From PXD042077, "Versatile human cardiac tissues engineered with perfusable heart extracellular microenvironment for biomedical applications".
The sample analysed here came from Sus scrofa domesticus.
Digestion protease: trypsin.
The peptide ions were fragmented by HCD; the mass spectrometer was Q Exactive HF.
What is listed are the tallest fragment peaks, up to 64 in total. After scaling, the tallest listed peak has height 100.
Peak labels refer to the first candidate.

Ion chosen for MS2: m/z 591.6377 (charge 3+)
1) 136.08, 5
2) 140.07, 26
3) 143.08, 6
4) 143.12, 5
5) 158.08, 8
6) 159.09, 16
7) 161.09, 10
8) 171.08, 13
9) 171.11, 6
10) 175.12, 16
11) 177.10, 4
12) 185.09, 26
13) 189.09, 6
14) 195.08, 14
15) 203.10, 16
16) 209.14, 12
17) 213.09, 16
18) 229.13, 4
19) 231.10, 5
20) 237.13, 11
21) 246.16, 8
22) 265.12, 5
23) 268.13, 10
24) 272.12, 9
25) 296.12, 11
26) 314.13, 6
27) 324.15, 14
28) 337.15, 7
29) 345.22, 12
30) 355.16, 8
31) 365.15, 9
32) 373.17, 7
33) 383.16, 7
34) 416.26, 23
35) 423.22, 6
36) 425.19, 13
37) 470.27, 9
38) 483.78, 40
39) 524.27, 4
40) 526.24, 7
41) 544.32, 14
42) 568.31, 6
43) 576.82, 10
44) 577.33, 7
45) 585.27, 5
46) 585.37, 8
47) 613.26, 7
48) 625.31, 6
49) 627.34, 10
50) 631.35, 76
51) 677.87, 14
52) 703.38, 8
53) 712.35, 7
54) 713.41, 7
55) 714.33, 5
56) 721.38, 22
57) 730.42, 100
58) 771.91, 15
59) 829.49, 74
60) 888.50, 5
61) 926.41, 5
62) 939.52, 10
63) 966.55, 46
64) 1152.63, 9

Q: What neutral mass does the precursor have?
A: In daltons, 1771.891, from (m/z − 1.00728) × 3.

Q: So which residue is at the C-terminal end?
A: R = arginine.

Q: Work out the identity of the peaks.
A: internal-AV-CO (143.12); imm W (159.09); internal-TS-CO (161.09); internal-TS-H2O (171.08); internal-AV (171.11); y1+ (175.12); internal-TS (189.09); a2+ (203.10); internal-HV-CO (209.14); b2-H2O+ (213.09); y2-NH3+ (229.13); b2+ (231.10); internal-HV (237.13); y2+ (246.16); b3-H2O+ (314.13); internal-WH (324.15); y3+ (345.22); y4+ (416.26); internal-WHV (423.22); internal-TWH (425.19); y9++ (483.78); internal-TWHV (524.27); internal-TTWH (526.24); y5+ (544.32); y10-NH3++ (568.31); y10++ (576.82); y11++ (627.34); y6+ (631.35); y12++ (677.87); y13++ (721.38); y7+ (730.42); y14++ (771.91); y8+ (829.49); b8-H2O+ (926.41); y9+ (966.55); y10+ (1152.63)

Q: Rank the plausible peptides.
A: ETTSTTWHVVSQAVAR
Reliability: confident, 99%

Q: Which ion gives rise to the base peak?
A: The m/z 730.42 peak is y7+, meaning the last 7 residues (VSQAVAR), charge 1+.

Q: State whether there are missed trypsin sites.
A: There are none.